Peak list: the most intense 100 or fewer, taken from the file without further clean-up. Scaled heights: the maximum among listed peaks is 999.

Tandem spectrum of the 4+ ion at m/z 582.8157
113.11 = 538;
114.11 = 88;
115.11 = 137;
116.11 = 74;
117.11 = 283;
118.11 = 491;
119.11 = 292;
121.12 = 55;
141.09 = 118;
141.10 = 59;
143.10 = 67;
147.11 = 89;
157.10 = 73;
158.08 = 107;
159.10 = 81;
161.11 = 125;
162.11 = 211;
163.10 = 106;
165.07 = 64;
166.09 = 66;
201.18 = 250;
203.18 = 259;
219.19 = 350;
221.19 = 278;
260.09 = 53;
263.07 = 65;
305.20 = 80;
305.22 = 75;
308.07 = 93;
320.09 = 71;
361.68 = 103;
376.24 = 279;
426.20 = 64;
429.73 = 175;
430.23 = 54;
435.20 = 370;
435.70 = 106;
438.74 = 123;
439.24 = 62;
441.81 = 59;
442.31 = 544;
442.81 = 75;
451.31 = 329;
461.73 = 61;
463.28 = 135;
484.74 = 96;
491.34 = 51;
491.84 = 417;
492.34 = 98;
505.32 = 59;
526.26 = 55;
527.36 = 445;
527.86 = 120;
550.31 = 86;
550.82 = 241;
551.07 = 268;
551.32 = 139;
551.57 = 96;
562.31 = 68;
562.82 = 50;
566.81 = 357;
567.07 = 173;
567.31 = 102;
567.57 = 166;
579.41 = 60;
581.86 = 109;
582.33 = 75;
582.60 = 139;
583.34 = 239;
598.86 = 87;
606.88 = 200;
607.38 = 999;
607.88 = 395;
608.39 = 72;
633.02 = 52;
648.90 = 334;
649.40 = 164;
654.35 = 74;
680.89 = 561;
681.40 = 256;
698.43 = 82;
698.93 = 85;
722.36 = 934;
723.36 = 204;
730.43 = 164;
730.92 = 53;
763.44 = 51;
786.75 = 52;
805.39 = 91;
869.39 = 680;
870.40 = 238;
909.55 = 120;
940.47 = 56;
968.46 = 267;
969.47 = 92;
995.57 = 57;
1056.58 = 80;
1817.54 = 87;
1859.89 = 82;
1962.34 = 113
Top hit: [iTRAQ8plex]-ASSGDM[Oxidation]VM[Oxidation]C[Carbamidomethyl]AVK[iTRAQ8plex]K[iTRAQ8plex] 0.99
Elemental formula: C76[13C]21H170N25[15N]3O30S3 | Precursor error: -3.4 ppm | Neutral mass: 2327.234 Da | Stretches of unproven order: G4-D5
Assignments: tag reporter = 113.11, tag reporter = 114.11, tag reporter = 115.11, tag reporter = 116.11, tag reporter = 117.11, tag reporter = 118.11, tag reporter = 119.11, tag reporter = 121.12, internal-SGD = 260.09, internal-DM[Oxidation] = 263.07, whole tag = 305.22, internal-M[Oxidation]C[Carbamidomethyl] = 308.07, internal-GDM[Oxidation] = 320.09, b1+ = 376.24, y2++ = 442.31, y2++ isotope = 442.81, y1+ = 451.31, b2+ = 463.28, y3++ = 491.84, y3++ isotope = 492.34, y4++ = 527.36, y4++ isotope = 527.86, b3+ = 550.31, precursor-CH4SO++++ = 566.81, precursor-CH4SO++++ isotope = 567.07, precursor-CH4SO++++ 2nd isotope = 567.31, precursor-CH4SO++++ 3rd isotope = 567.57, y5-NH3++ = 598.86, y5++ = 607.38, y5++ isotope = 607.88, y5++ 2nd isotope = 608.39, y6-CH4SO++ = 648.90, y6-CH4SO++ isotope = 649.40, y6++ = 680.89, y6++ isotope = 681.40, y7-CH4SO++ = 698.43, y7-CH4SO++ isotope = 698.93, b5+ = 722.36, b5+ isotope = 723.36, y7++ = 730.43, y7++ isotope = 730.92, internal-C[Carbamidomethyl]AVK[iTRAQ8plex] = 763.44, b6-CH4SO+ = 805.39, b6+ = 869.39, b6+ isotope = 870.40, a7+ = 940.47, b7+ = 968.46, b7+ isotope = 969.47

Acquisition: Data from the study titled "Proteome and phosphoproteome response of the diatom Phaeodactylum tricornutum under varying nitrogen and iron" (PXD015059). The sample was prepared from Phaeodactylum tricornutum. The sample: material: cells; fraction: fraction 1. Instrument: LTQ Orbitrap Velos.